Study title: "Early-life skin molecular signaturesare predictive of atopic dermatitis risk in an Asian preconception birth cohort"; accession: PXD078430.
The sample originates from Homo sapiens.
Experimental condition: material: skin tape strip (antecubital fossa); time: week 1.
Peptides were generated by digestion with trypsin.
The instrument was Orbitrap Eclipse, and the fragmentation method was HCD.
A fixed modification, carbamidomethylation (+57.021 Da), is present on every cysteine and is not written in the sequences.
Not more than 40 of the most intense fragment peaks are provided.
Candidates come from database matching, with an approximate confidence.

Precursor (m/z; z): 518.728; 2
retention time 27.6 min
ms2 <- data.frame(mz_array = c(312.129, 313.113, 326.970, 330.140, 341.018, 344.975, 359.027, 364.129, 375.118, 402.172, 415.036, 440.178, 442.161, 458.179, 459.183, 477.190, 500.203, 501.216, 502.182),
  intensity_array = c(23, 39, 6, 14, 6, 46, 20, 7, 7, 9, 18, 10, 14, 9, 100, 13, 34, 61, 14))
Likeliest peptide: no peptide assigned